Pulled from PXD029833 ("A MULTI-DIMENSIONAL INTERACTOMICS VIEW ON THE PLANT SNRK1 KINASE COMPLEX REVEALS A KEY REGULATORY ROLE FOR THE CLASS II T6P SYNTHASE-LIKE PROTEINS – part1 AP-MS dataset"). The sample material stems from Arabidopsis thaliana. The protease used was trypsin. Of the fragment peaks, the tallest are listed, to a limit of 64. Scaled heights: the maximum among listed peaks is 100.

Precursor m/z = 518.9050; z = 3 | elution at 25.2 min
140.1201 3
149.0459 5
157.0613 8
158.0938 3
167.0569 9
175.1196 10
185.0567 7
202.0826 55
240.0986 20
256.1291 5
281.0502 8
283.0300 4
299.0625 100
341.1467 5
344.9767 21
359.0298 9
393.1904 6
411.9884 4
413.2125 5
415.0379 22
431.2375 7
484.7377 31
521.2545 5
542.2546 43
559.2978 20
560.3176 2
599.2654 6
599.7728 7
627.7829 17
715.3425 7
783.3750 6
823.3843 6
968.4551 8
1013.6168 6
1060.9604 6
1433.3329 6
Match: SNVGNN(+0.98)GAGSHQQQR, 0.95
Modified residues: deamidation on N6; Matched intensity: 47%; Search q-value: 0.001
Marked peaks:
m/z 158.09: y1-NH3
m/z 175.12: y1
m/z 185.06: b2-NH3
m/z 202.08: b2
m/z 341.15: b4-NH3
m/z 431.24: y3
m/z 484.74: y9^2+
m/z 542.25: y10^2+
m/z 559.30: y4
m/z 599.27: y11^2+
m/z 599.77: y11^2+ iso1
m/z 627.78: y12^2+
m/z 783.38: y6
m/z 823.38: y7-NH3
m/z 968.46: y9